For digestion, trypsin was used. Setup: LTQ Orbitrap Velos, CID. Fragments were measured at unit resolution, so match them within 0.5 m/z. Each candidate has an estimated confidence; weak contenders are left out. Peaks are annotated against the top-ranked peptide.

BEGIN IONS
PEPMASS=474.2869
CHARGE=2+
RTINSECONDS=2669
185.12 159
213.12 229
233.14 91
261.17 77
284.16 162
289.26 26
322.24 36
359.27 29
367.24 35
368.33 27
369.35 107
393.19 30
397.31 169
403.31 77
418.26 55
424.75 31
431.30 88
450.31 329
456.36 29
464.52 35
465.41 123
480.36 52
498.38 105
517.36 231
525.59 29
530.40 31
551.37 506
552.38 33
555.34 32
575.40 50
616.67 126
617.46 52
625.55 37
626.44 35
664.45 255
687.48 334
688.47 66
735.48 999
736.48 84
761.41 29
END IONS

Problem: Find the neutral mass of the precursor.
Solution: Taking the proton mass 1.00728 off the m/z and then multiplying by 2 gives 946.559 Da.

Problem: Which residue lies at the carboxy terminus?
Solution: Arginine, symbol R.

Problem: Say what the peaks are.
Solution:
322.24	y(2) +FR
393.19	y(3) +A
450.31	y(4) +G
551.37	y(5) +T
664.45	y(6) +L
735.48	y(7) +A
213.12	b(2) +VL
284.16	b(3) +A
397.31	b(4) +L
498.38	b(5) +T
555.34	b(6) +G
626.44	b(7) +A
480.36	b(5)-H2O
185.12	a(2)
369.35	a(4)
465.41	precursor-H2O^2
552.38	y(5)+i
736.48	y(7)+i

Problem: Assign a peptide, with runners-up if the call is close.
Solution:
  VLALTGAFR - near certain, 99%

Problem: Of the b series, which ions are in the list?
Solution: b2, b3, b4, b5, b6 and b7.

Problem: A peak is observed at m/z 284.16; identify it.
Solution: m/z 284.16, ion b(3), the first 3 residues (VLA), charge 1+.